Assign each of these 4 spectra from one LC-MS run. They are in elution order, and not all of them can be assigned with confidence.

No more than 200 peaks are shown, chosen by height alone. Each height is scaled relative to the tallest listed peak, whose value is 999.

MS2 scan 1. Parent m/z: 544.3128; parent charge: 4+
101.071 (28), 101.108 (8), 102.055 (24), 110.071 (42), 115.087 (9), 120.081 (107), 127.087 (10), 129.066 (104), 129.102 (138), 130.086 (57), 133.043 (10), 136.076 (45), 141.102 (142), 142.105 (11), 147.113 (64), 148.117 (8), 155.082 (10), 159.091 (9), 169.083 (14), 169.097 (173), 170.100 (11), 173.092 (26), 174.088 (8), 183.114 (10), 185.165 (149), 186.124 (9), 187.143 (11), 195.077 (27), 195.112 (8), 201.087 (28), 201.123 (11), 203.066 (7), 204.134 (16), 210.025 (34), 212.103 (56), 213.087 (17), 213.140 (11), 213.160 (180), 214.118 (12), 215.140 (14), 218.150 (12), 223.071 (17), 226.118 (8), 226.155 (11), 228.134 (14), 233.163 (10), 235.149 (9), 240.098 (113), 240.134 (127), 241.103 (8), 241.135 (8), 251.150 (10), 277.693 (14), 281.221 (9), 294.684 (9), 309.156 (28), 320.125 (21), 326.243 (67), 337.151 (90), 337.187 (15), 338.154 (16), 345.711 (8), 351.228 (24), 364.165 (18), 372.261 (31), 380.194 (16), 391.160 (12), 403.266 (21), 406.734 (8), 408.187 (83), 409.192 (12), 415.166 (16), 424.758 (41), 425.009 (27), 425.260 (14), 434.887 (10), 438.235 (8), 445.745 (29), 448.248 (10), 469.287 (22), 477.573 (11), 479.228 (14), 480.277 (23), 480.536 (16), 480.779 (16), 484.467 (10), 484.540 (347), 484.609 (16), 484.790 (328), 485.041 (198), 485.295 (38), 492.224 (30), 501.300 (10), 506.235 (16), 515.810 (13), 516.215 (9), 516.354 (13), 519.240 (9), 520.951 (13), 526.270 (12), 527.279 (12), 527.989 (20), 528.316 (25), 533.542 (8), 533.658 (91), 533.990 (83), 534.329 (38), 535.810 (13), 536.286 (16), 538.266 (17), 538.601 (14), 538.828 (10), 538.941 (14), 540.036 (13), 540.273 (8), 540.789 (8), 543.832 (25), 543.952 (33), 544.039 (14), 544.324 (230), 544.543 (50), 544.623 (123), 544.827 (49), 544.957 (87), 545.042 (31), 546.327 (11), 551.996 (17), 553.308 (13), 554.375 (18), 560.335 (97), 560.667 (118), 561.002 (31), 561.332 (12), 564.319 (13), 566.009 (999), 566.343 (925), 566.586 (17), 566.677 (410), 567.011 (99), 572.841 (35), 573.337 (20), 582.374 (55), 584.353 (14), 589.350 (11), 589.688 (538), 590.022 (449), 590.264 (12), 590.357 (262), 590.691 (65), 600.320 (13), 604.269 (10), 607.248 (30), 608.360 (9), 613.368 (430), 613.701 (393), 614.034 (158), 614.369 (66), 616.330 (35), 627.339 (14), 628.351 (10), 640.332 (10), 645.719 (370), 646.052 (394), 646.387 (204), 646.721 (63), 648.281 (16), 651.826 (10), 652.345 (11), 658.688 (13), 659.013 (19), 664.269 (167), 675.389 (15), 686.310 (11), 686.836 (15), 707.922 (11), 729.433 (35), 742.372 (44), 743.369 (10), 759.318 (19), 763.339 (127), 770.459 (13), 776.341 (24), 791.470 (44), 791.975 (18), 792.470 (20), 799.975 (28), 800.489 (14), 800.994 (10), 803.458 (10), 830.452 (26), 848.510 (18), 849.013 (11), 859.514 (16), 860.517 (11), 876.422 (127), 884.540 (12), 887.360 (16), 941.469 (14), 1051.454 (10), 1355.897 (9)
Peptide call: [-17.0265]-QQPAAPPAVVRAPAKPRSPPR, probability 70%
Peaks accounted for:
imm Q: 101.071
imm K: 101.108
internal-PA-CO: 141.102
internal-PA-CO iso1: 142.105
internal-PA: 169.097
internal-PA iso1: 170.100
internal-PP: 195.112
a2: 212.103
b2-NH3: 223.071
internal-QP: 226.118
internal-KP: 226.155
b2: 240.098
internal-PAA: 240.134
b2 iso1: 241.103
internal-PAA iso1: 241.135
a3: 309.156
b3-NH3: 320.125
b3: 337.151
internal-PAAP: 337.187
b3 iso1: 338.154
a4: 380.194
b4-NH3: 391.160
b4: 408.187
b4 iso1: 409.192
internal-KPRS: 469.287
b5: 479.228
y19⁴⁺: 484.540
y19⁴⁺ iso1: 484.790
y19⁴⁺ iso2: 485.041
y19⁴⁺ iso3: 485.295
y15³⁺: 533.658
y15³⁺ iso1: 533.990
y15³⁺ iso2: 534.329
y16³⁺: 566.009
y16³⁺ iso1: 566.343
y16³⁺ iso2: 566.677
y16³⁺ iso3: 567.011
y17³⁺: 589.688
y17³⁺ iso1: 590.022
y17³⁺ iso2: 590.357
y17³⁺ iso3: 590.691
y11-NH3²⁺: 608.360
y18³⁺: 613.368
y18³⁺ iso1: 613.701
y18³⁺ iso2: 614.034
y18³⁺ iso3: 614.369
y19³⁺: 645.719
y19³⁺ iso1: 646.052
y19³⁺ iso2: 646.387
y19³⁺ iso3: 646.721
y15-NH3²⁺: 791.470
y15-NH3²⁺ iso1: 791.975
y15-NH3²⁺ iso2: 792.470
y16²⁺: 848.510
y16²⁺ iso1: 849.013

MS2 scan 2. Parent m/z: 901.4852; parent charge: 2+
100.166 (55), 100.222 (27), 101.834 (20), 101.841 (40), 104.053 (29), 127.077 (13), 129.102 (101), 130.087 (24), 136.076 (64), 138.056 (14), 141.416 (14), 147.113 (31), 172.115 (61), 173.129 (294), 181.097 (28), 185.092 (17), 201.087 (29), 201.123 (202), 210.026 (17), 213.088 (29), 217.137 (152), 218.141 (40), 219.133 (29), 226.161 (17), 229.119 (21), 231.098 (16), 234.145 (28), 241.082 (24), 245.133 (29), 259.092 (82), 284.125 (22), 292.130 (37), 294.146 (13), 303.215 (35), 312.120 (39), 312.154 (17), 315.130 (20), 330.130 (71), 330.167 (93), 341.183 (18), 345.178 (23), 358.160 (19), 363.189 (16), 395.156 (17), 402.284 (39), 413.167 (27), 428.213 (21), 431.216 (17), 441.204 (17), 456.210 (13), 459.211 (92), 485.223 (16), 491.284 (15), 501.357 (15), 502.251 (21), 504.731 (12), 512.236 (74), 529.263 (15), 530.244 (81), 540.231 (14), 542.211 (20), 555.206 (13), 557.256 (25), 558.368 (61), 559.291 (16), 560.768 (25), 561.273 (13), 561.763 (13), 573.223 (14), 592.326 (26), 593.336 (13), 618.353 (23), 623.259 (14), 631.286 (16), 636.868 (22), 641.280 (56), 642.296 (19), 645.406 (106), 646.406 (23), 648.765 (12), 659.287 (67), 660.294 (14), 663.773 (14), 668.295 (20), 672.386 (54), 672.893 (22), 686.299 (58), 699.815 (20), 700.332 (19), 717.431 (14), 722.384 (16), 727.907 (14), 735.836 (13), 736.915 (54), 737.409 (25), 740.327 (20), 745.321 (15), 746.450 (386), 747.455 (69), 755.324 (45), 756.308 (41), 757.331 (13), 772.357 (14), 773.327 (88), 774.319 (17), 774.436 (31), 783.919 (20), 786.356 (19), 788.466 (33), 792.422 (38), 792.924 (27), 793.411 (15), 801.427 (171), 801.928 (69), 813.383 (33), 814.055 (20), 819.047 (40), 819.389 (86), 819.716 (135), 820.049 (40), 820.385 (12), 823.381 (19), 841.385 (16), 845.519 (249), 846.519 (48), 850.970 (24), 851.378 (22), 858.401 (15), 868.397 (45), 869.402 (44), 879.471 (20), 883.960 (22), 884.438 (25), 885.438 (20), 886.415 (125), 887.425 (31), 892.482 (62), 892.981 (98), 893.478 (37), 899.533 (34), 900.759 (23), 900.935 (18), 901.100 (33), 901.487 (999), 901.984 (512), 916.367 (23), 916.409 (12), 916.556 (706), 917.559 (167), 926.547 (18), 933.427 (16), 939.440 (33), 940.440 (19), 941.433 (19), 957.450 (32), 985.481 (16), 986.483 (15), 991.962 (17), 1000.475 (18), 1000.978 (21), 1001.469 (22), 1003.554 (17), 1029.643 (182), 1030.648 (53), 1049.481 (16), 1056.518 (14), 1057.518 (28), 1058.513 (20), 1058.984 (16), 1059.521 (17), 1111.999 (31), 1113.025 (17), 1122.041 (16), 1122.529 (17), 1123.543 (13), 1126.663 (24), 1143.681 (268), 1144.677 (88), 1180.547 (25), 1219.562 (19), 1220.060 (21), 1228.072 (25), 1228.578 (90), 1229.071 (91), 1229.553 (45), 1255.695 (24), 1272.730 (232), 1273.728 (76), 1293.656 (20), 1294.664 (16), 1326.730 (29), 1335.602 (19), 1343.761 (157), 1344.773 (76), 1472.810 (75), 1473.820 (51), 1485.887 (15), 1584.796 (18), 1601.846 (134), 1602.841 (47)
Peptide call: TVEEAENIAVTSGVVRK, probability 99%
Precursor mass error: -1.3 ppm
Backbone bonds with an ion: 16 of 16
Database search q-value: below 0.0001
Protein: Gamma-synuclein (SNCG, O76070)
Peaks accounted for:
y1-H2O: 129.102
y1-NH3: 130.087
y1: 147.113
a2: 173.129
internal-EA: 201.087
b2: 201.123
internal-VE: 229.119
internal-EE-CO: 231.098
internal-EE-H2O: 241.082
internal-EE: 259.092
y2: 303.215
internal-EEA-H2O: 312.120
b3-H2O: 312.154
internal-AEN: 315.130
internal-EEA: 330.130
b3: 330.167
internal-VTSG: 345.178
internal-VEE: 358.160
y3: 402.284
internal-AENI: 428.213
a4: 431.216
b4-H2O: 441.204
b4: 459.211
y4: 501.357
a5: 502.251
b5-H2O: 512.236
b5: 530.244
y5: 558.368
y12²⁺: 636.868
b6-H2O: 641.280
y6: 645.406
y6 iso1: 646.406
b6: 659.287
b6 iso1: 660.294
y13²⁺: 672.386
y13²⁺ iso1: 672.893
y14-H2O²⁺: 727.907
y14²⁺: 736.915
y7: 746.450
y7 iso1: 747.455
b7-H2O: 755.324
b7-NH3: 756.308
b7: 773.327
y15-H2O²⁺: 792.422
y15-H2O²⁺ iso1: 792.924
y15²⁺: 801.427
y15²⁺ iso1: 801.928
y8: 845.519
y8 iso1: 846.519
y16²⁺: 850.970
b8-H2O: 868.397
b8-H2O iso1: 869.402
b8: 886.415
b8 iso1: 887.425
precursor-H2O²⁺: 892.482
precursor-NH3²⁺: 892.981
precursor-NH3²⁺ iso1: 893.478
y9-NH3: 899.533
precursor²⁺: 901.487
precursor²⁺ iso1: 901.984
y9: 916.556
y9 iso1: 917.559
b9-H2O: 939.440
b9-H2O iso1: 940.440
b9: 957.450
y10: 1029.643
y10 iso1: 1030.648
b10: 1056.518
y11-NH3: 1126.663
y11: 1143.681
y11 iso1: 1144.677
y12-NH3: 1255.695
y12: 1272.730
y12 iso1: 1273.728
y13-NH3: 1326.730
y13: 1343.761
y13 iso1: 1344.773
y14: 1472.810
y14 iso1: 1473.820
y15: 1601.846
y15 iso1: 1602.841

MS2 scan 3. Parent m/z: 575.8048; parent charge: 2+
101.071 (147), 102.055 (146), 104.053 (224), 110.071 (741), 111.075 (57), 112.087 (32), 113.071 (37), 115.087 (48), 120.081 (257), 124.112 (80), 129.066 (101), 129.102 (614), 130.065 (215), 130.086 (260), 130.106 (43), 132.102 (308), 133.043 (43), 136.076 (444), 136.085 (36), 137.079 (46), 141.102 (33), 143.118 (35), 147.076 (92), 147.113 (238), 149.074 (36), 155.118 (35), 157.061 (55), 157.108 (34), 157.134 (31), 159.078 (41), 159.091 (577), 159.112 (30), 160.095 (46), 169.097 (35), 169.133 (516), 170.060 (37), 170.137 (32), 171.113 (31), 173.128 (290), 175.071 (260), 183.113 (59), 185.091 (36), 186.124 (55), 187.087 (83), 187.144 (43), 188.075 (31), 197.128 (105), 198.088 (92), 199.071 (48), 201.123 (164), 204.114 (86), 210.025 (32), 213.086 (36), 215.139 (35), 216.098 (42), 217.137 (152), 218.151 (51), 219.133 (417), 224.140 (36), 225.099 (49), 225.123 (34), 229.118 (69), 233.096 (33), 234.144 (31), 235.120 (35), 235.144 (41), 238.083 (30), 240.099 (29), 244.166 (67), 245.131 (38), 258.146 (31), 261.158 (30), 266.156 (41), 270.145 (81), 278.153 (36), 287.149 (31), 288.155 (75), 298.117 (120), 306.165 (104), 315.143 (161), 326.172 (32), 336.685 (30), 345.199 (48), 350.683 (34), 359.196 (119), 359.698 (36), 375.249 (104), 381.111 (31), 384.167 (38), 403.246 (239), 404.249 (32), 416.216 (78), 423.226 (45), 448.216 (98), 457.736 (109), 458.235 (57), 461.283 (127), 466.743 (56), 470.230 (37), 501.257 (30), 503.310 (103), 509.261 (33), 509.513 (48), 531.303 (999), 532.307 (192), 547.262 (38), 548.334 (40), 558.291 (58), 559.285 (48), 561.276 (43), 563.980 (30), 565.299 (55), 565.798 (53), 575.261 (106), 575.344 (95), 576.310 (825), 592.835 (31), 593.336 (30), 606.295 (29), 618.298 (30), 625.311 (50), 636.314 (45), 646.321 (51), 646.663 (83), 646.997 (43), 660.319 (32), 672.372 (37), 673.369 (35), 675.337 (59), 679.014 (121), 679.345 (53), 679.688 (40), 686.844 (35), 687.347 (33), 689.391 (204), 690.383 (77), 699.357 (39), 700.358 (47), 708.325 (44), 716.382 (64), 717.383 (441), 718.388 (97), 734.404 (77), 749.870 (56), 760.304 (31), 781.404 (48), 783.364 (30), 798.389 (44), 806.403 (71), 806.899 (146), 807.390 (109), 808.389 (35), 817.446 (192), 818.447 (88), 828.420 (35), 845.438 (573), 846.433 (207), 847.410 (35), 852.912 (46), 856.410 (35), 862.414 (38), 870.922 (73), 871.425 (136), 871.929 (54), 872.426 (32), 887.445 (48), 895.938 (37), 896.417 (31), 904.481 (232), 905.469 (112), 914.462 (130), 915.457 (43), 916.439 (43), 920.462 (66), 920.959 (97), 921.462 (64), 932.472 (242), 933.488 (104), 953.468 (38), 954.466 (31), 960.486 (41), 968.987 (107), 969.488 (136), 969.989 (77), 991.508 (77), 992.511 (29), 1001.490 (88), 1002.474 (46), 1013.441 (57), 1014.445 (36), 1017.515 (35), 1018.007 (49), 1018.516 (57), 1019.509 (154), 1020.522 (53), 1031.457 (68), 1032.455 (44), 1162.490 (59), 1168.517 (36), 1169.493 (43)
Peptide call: RFVQWQSSI, probability 99%
Precursor mass error: +1.7 ppm
Backbone bonds with an ion: 6 of 8
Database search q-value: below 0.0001
Protein: Protein tweety homolog 1 (TTYH1, Q9H313)
Peaks accounted for:
imm Q: 101.071
imm R-NH3: 112.087
imm F: 120.081
y1: 132.102
imm W: 159.091
imm W iso1: 160.095
y2-H2O: 201.123
y2: 219.133
b4²⁺: 266.156
b2-NH3: 287.149
y3-H2O: 288.155
y3: 306.165
b5-NH3²⁺: 350.683
b5²⁺: 359.196
b5²⁺ iso1: 359.698
a3: 375.249
b3: 403.246
b3 iso1: 404.249
y4-H2O: 416.216
b6²⁺: 423.226
b7-H2O²⁺: 457.736
b7-H2O²⁺ iso1: 458.235
b7²⁺: 466.743
b8-H2O²⁺: 501.257
a4: 503.310
b4: 531.303
b4 iso1: 532.307
a5: 689.391
b5-NH3: 700.358
b5: 717.383
b5 iso1: 718.388
a6: 817.446
a6 iso1: 818.447
b6-NH3: 828.420
b6: 845.438
a7: 904.481
b7-H2O: 914.462
b7-H2O iso1: 915.457
b7: 932.472
a8: 991.508
a8 iso1: 992.511
b8-H2O: 1001.490
b8-NH3: 1002.474
b8: 1019.509

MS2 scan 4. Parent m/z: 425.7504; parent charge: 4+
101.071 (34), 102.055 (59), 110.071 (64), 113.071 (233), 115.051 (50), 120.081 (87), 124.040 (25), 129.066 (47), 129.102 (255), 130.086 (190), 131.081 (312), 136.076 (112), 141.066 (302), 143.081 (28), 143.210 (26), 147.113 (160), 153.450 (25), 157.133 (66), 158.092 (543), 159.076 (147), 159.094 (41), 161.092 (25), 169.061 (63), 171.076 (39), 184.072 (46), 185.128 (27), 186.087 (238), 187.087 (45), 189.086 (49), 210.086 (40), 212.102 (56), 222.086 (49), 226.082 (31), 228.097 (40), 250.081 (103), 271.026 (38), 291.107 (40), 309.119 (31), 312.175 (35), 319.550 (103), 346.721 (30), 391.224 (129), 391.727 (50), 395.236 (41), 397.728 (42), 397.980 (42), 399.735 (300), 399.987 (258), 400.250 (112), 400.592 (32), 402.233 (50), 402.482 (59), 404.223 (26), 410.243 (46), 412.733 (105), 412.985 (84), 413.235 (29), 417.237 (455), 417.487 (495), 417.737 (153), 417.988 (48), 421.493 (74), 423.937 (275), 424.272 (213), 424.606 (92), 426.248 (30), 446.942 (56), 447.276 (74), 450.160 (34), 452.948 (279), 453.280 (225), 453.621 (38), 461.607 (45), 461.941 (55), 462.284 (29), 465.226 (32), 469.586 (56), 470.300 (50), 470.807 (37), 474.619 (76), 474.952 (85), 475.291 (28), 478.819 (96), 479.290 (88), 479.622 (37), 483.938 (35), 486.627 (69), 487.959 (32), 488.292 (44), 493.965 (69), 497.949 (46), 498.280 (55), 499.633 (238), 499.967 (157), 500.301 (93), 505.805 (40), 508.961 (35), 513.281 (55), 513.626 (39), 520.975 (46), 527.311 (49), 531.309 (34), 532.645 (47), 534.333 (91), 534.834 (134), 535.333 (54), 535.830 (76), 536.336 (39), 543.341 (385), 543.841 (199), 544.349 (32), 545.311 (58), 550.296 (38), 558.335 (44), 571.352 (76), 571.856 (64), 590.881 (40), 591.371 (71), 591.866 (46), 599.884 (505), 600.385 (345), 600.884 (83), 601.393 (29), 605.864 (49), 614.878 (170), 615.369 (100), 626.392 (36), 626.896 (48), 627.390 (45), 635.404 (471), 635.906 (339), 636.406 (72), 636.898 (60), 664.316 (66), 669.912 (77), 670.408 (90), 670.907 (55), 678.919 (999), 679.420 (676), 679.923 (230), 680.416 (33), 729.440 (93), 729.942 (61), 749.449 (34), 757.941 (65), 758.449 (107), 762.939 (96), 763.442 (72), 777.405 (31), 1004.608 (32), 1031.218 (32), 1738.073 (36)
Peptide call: NAGTSALEVLRRATIK, probability 99%
Precursor mass error: -0.9 ppm
Backbone bonds with an ion: 8 of 15
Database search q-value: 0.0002
Protein: Voltage-dependent R-type calcium channel subunit alpha-1E (CACNA1E, Q15878)
Peaks accounted for:
internal-AG-CO: 101.071
imm E: 102.055
internal-AG: 129.066
y1-H2O: 129.102
y1-NH3: 130.086
internal-GT-CO: 131.081
internal-GT-H2O: 141.066
y1: 147.113
internal-AL-CO: 157.133
a2: 158.092
internal-GT: 159.076
a2 iso1: 159.094
internal-TS-CO: 161.092
b2-NH3: 169.061
internal-TS-H2O: 171.076
internal-AL: 185.128
b2: 186.087
internal-TS: 189.086
b3-NH3: 226.082
y8³⁺: 319.550
precursor-NH3⁴⁺: 421.493
y11³⁺: 423.937
y11³⁺ iso1: 424.272
y11³⁺ iso2: 424.606
y12³⁺: 452.948
y12³⁺ iso1: 453.280
y8²⁺: 478.819
y13³⁺: 486.627
y9-H2O²⁺: 534.333
y9-NH3²⁺: 534.834
y9-NH3²⁺ iso1: 535.333
y9²⁺: 543.341
y9²⁺ iso1: 543.841
y5-NH3: 571.352
y10-H2O²⁺: 590.881
y10-NH3²⁺: 591.371
y10²⁺: 599.884
y10²⁺ iso1: 600.385
y10²⁺ iso2: 600.884
y11-H2O²⁺: 626.392
y11-NH3²⁺: 626.896
y11²⁺: 635.404
y11²⁺ iso1: 635.906
y11²⁺ iso2: 636.406
y12-H2O²⁺: 669.912
y12-NH3²⁺: 670.408
y12-NH3²⁺ iso1: 670.907
y12²⁺: 678.919
y12²⁺ iso1: 679.420
y12²⁺ iso2: 679.923
y13²⁺: 729.440
y13²⁺ iso1: 729.942
y14-NH3²⁺: 749.449

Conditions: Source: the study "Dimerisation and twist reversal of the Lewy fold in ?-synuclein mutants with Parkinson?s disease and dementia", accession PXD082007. Sample species: Homo sapiens. The sample: material: brain; extract: sarkosyl-insoluble fraction; clinical group: Parkinson's disease; method: label-free LC-MS/MS, Q Exactive Plus. The protease here was trypsin. The peptide ions were fragmented by HCD.